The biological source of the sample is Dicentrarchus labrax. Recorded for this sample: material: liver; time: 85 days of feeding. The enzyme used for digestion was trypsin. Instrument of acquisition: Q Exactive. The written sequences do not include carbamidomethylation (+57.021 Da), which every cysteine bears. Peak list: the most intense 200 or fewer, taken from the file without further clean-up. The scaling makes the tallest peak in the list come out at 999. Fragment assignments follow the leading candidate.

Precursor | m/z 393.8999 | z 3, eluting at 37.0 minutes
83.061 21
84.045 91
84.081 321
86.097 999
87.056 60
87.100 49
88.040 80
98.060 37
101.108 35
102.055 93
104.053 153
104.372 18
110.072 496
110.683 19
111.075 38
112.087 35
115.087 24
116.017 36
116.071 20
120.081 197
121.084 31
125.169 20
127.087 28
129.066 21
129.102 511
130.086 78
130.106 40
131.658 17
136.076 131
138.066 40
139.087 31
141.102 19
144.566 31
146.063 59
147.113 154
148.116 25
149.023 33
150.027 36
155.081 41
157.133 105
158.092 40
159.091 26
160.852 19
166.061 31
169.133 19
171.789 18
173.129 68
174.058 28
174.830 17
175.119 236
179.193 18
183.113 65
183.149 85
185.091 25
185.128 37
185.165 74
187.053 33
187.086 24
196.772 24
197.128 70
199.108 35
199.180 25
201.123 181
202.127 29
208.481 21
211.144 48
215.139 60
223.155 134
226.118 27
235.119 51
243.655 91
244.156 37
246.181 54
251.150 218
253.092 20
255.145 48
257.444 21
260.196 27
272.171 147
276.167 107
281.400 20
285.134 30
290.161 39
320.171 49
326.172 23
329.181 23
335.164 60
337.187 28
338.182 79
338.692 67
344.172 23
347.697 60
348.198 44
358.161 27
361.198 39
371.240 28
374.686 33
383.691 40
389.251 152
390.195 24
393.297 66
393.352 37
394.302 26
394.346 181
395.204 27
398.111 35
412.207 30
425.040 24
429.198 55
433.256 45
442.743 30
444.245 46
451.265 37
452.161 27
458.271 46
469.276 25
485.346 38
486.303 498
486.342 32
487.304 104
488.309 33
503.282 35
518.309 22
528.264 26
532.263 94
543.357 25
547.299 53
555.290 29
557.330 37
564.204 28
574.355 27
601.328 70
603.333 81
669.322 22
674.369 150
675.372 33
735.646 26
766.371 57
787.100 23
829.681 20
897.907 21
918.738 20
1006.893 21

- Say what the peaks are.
  84.081 (imm. K-NH3), 86.097 (imm. L/I), 87.100 (imm. L/I isotope), 88.040 (imm. D), 101.108 (imm. K), 110.072 (imm. H), 111.075 (imm. H isotope), 112.087 (imm. R-NH3), 158.092 (y1-NH3), 173.129 (int(LS-CO)), 175.119 (y1), 183.113 (int(LS-H2O)), 183.149 (int(PL-CO)), 197.128 (int(LT-H2O)), 201.123 (int(LS)), 202.127 (int(LS) isotope), 211.144 (int(PL)), 215.139 (int(LT)), 223.155 (a2), 243.655 (y4^2), 244.156 (y4^2 isotope), 251.150 (b2), 276.167 (y2), 320.171 (b3-H2O), 326.172 (int(DPL)), 338.182 (b3), 338.692 (b6-H2O^2), 347.697 (b6^2), 348.198 (b6^2 isotope), 371.240 (y3-H2O), 389.251 (y3), 433.256 (b4-H2O), 444.245 (int(SLKD)), 451.265 (b4), 469.276 (y4-NH3), 486.303 (y4), 487.304 (y4 isotope), 488.309 (y4 2nd isotope), 601.328 (y5)

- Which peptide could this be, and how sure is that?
  HLSLKDPLTR - 99%

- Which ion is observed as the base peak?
  The identity of the m/z 86.097 peak is imm. L/I: the immonium ion of leucine or isoleucine.

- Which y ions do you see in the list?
  y1, y2, y3, y4 and y5.